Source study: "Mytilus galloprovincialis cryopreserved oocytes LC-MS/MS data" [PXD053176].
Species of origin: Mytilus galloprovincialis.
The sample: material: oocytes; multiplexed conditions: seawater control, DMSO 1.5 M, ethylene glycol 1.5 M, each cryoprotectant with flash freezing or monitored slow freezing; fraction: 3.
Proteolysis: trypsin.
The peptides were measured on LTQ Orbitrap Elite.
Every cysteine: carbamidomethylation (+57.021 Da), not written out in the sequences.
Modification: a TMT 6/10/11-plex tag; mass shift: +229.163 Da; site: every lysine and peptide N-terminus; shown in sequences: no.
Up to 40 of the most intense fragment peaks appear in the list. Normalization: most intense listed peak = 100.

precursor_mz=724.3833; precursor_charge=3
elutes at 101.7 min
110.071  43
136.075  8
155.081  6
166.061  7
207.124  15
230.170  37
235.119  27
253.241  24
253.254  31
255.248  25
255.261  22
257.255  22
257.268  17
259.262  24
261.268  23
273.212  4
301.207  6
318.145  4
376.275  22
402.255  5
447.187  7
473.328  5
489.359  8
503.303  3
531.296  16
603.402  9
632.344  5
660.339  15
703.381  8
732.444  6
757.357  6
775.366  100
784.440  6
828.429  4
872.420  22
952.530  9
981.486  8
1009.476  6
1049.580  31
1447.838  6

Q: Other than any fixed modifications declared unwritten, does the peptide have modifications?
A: No.

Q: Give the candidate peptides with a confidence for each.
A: ATEEDPHIPGYENIK - confident

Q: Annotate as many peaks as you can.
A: 110.071 -> imm(H); 136.075 -> imm(Y); 155.081 -> PG internal; 207.124 -> PH-CO internal; 230.170 -> whole tag; 235.119 -> PH internal; 273.212 -> a1; 301.207 -> b1; 318.145 -> PGY internal; 376.275 -> y1; 402.255 -> b2; 447.187 -> PGYE internal; 489.359 -> y2; 503.303 -> a3; 531.296 -> b3; 603.402 -> y3; 632.344 -> a4; 660.339 -> b4; 732.444 -> y4; 757.357 -> b5-H2O; 775.366 -> b5; 872.420 -> b6; 952.530 -> y6; 981.486 -> a7; 1009.476 -> b7; 1049.580 -> y7

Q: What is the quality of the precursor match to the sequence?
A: Compared with the calculated m/z (724.3843), the error amounts to -1.4 ppm.